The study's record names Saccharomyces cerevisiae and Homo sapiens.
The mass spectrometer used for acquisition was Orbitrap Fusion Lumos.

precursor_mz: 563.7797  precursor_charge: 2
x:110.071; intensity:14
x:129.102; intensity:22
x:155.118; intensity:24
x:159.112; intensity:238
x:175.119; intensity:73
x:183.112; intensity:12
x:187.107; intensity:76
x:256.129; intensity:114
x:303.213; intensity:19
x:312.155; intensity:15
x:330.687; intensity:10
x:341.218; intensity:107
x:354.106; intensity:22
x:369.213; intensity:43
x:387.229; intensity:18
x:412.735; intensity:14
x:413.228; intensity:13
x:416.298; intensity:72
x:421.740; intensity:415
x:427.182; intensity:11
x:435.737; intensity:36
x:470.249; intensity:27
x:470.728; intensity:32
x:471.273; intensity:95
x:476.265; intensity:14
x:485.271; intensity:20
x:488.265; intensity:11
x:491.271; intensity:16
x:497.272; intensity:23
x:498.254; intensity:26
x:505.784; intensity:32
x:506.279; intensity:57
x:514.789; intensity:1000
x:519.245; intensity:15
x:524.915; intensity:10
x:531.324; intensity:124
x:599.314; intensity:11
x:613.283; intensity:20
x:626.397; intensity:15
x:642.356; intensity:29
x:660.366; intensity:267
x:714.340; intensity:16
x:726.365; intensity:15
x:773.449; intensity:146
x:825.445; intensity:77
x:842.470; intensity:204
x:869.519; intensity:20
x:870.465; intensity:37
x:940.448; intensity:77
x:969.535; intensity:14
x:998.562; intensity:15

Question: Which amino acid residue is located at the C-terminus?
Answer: R, that is, arginine.

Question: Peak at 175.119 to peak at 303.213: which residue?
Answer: The separation is 128.094, consistent with lysine (K) at residue mass 128.095.

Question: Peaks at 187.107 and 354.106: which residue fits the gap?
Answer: The difference is 166.999, which corresponds to serine (S) with phosphorylation, residue mass 166.998.

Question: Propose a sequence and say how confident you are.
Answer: SVS[+79.9663]LEDLKR
Chance of being right: 99%

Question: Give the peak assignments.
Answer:
159.112 a2
175.119 y1
187.107 b2
256.129 b3-H3PO4
303.213 y2
330.687 y5++
354.106 b3
369.213 b4-H3PO4
387.229 y6++
416.298 y3
421.740 y7-H3PO4++
470.728 y7++
471.273 y8-H3PO4++
498.254 b5-H3PO4
514.789 p-H3PO4++
531.324 y4
613.283 b6-H3PO4
642.356 y5-H2O
660.366 y5
726.365 b7-H3PO4
773.449 y6
842.470 y7-H3PO4
940.448 y7

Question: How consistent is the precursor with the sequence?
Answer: With a calculated m/z of 563.7788, the error comes to +1.5 ppm.

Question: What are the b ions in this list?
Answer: b2 and b3.

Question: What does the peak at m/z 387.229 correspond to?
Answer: m/z 387.229 is labelled y6++, which refers to the last 6 residues (LEDLKR), charge 2+.